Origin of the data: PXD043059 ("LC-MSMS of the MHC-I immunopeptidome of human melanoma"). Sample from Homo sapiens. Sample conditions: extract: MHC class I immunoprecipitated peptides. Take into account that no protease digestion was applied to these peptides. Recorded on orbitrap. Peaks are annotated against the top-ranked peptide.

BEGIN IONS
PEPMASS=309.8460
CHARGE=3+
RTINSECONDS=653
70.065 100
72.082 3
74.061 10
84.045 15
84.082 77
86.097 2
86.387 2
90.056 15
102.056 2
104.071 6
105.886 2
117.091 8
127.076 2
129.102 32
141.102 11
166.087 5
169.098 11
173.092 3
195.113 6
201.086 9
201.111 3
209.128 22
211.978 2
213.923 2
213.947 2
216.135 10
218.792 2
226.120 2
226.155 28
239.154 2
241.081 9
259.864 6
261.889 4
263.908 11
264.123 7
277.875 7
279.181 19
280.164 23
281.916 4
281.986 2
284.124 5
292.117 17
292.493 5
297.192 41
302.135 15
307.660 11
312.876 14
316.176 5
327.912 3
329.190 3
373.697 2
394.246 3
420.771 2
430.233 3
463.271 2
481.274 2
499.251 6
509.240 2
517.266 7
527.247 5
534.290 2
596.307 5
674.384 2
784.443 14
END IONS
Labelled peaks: y1 +A at 90.056 | y5 at 534.290 | y6^2+ +P at 316.176 | b2 +KP at 226.155 | b3 +A at 297.192 | b4 +P at 394.246 | b5 +S at 481.274 | y2-17 at 201.086 | y3-17 at 302.135 | y4-17 at 430.233 | y5-17 at 517.266 | y6-17^2+ at 307.660 | b2-17 at 209.128 | b3-18 at 279.181 | b3-17 at 280.164 | b5-18 at 463.271 | int(PA-28) at 141.102 | int(PA) at 169.098 | int(SK) at 216.135 | immonium P at 70.065 | immonium T at 74.061 | immonium Q-17 at 84.045 | immonium K-17 at 84.082
Interpretation: KPAPSKTQA - 99%
PTMs: none
Formula: C40H70N12O13
Calculated mass: 926.5185 Da
Explained intensity: 66%
Bond coverage: 5 of 8
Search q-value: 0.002
Protein: Activator of 90 kDa heat shock protein ATPase homolog 1 (AHSA1, O95433)
Location: 189-197
Taxon: Homo sapiens
Neutral mass: 926.516 Da
Order taken from the database: K1-P2, K6-Q8